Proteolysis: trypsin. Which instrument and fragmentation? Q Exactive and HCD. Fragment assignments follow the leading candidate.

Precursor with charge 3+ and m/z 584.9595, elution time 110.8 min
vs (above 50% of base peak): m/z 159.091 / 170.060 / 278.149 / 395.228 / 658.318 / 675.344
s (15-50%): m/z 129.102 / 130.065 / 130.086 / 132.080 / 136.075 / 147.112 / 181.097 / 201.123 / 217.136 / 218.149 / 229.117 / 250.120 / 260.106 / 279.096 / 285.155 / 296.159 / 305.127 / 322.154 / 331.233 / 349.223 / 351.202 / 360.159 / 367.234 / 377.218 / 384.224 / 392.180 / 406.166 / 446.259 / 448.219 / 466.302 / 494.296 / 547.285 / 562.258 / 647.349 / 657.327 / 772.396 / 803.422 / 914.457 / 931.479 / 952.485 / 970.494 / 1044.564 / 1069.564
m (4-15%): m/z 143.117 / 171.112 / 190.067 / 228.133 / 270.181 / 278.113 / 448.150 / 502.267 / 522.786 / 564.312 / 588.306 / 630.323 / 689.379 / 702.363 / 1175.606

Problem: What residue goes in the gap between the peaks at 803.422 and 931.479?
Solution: The distance between the peaks is 128.057, which fits the residue mass of glutamine (Q), 128.059.

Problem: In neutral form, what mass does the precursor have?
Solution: Evaluating 3 × (m/z − 1.00728) gives 1751.857 Da.

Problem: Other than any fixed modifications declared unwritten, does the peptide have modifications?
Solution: No reportable modification.

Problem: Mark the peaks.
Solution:
y1+ 147.112
y2+ 218.149
y3+ 331.233
y4+ 446.259
y6+ 689.379
y7+ 803.422
y8+ 931.479
y9+ 1044.564
y9++ 522.786
y10+ 1175.606
y10++ 588.306
y12++ 702.363
y1-H2O+ 129.102
y1-NH3+ 130.086
y2-NH3+ 201.123
y8-NH3+ 914.457
a2+ 322.154
int DLM 360.159
int YDL 392.180
immonium Y 136.075
immonium W 159.091

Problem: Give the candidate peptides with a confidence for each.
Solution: WYDLMIQNKDDLAK
Confidence: firm

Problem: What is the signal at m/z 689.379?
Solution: m/z 689.379 = y6+; the last 6 residues (KDDLAK), charge 1+.

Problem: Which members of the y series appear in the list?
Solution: y1, y2, y3, y4, y6, y7, y8, y9, y10 and y12.

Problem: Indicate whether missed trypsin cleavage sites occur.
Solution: 1, located after K9.

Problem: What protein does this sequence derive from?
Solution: Succinate-semialdehyde dehydrogenase, mitochondrial (Aldh5a1, Q8BWF0), residues 115 to 128.